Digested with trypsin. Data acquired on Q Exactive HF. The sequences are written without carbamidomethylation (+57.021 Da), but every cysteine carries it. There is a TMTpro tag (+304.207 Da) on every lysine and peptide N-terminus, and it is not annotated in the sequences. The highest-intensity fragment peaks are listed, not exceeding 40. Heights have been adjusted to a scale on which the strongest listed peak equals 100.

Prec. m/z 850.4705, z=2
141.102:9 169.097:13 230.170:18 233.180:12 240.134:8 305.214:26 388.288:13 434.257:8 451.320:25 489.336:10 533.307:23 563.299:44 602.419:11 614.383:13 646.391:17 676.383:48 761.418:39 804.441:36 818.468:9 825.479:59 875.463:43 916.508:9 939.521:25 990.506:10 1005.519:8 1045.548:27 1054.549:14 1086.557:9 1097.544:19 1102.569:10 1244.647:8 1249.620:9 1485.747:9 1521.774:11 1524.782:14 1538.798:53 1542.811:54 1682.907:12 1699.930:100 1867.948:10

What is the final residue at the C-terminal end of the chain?
Residue: lysine (K).

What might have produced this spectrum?
PMIDNPNYK (99%)

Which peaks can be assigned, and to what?
451.320 [y1]; 614.383 [y2]; 825.479 [y4]; 939.521 [y5]; 1054.549 [y6]; 533.307 [b2]; 646.391 [b3]; 761.418 [b4]; 875.463 [b5]; 1086.557 [b7]; 1249.620 [b8]; 1699.930 [precursor]; 305.214 [cleaved tag]

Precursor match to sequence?
Against the calculated m/z of 850.4703, the error is +0.2 ppm.